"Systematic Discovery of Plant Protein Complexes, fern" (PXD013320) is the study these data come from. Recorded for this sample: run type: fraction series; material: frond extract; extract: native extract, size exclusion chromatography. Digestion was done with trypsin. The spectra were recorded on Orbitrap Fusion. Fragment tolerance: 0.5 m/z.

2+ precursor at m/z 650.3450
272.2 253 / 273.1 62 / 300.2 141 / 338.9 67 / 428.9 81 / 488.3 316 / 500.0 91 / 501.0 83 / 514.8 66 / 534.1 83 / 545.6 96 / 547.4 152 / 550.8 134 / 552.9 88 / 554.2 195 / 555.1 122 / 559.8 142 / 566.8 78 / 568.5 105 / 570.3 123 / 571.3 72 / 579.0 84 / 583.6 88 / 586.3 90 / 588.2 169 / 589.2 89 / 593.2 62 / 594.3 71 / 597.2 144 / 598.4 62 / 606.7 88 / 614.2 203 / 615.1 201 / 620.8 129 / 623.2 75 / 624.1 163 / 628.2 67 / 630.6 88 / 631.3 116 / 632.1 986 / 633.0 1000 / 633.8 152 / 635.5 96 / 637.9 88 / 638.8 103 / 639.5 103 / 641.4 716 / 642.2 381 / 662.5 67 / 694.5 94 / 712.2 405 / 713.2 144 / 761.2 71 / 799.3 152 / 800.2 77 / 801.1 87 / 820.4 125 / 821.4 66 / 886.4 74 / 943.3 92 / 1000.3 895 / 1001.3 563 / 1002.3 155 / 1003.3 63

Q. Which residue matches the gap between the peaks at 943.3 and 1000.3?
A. Gap 57.0: glycine (G), residue mass 57.0.

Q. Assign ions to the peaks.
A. 712.2 = y7; 799.3 = y8 +S; 886.4 = y9 +S; 943.3 = y10 +G; 1000.3 = y11 +G; 300.2 = b2 +WI; 588.2 = b6; 338.9 = b3-H2O; 272.2 = a2; 641.4 = precursor-H2O²⁺; 713.2 = y7 M+1; 800.2 = y8 M+1; 1001.3 = y11 M+1

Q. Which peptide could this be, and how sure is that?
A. WIGGSSPGQLAAR
Est. probability: 99%

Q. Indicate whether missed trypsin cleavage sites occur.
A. Zero missed sites.

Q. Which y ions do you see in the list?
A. y7, y8, y9, y10 and y11.

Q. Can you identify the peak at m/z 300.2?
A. m/z 300.2 = b2; the first 2 residues (WI), charge 1+.

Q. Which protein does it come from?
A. Plastid lipid-associated protein/fibrillin conserved domain-containing protein (KP509_10G028700, A0A8T2TW04), residues 142 to 154.